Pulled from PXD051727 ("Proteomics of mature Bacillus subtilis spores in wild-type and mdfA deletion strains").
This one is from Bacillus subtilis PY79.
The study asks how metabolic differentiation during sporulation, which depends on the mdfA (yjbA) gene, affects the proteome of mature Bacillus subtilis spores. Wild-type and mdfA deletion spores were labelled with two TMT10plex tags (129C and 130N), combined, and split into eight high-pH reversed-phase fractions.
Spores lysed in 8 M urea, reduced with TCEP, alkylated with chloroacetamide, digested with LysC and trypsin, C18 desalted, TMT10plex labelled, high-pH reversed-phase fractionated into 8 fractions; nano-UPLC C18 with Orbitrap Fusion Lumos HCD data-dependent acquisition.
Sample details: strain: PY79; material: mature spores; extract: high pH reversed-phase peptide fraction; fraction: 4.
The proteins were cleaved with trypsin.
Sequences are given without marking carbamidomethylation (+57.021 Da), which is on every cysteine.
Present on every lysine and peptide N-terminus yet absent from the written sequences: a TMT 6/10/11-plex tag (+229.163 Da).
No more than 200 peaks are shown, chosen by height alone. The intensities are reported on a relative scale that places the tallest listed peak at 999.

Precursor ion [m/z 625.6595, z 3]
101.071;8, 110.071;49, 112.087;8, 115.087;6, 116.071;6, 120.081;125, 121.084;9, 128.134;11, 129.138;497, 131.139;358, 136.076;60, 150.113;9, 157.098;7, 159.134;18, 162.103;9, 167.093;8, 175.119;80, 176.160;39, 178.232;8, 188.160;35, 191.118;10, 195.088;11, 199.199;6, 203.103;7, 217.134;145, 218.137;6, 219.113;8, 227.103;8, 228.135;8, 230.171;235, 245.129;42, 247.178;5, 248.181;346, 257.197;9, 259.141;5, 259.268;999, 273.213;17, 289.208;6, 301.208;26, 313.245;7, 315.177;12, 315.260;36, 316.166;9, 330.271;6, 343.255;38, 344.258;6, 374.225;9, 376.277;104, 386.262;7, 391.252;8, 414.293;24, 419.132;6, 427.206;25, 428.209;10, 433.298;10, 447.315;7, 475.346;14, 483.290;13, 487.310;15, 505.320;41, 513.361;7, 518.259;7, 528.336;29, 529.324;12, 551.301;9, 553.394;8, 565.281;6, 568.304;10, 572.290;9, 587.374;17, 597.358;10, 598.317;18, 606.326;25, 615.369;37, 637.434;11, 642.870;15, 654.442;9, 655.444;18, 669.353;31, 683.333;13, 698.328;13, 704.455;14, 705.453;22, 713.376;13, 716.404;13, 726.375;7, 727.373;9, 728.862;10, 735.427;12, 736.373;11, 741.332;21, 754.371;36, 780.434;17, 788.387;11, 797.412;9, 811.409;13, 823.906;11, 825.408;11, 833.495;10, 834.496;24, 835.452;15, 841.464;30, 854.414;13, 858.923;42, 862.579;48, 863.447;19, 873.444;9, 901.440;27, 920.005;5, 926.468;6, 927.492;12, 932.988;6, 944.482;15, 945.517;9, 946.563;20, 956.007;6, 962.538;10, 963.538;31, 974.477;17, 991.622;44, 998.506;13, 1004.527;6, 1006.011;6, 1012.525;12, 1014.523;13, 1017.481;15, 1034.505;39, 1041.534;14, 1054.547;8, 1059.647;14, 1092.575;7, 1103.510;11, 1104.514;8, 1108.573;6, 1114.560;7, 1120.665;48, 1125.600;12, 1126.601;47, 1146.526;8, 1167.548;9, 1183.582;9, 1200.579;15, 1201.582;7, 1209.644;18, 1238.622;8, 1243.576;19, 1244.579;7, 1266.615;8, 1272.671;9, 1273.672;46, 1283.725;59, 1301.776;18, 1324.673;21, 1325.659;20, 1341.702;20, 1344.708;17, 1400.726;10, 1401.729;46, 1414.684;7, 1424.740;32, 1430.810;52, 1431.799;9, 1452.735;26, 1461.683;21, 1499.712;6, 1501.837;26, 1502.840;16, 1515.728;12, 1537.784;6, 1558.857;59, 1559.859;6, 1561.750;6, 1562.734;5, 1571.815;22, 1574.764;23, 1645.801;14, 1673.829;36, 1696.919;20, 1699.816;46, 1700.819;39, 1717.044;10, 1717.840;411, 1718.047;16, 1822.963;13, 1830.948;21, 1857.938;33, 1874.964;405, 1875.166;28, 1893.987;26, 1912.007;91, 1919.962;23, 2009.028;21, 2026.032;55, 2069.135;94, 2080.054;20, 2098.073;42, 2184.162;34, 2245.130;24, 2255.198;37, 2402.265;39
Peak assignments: y1 at 175.119, y4 at 551.301, y6 at 736.373, y8 at 1012.525, y12 at 1461.683, y13 at 1574.764, b1 at 301.208, b2 at 414.293, b3 at 528.336, b4 at 615.369, b6 at 863.447, b10 at 1324.673, b11 at 1452.735, y2-NH3 at 259.141, y9-NH3 at 1146.526, y10-NH3 at 1243.576, b4-H2O at 597.358, a1 at 273.213, a4 at 587.374, a6 at 835.452, a11 at 1424.740, parent at 1874.964, imm. Q at 101.071, imm. R-NH3 at 112.087, imm. F at 120.081, imm. Y at 136.076, tag ion at 230.171, reporter at 128.134, reporter at 129.138, reporter at 131.139, imm. F isotope at 121.084, y10-NH3 isotope at 1244.579
Peptide: ALNSPEYIANQFTR with a sodium ion in place of a proton (+21.982 Da) (unlocalised) (prob. 40%)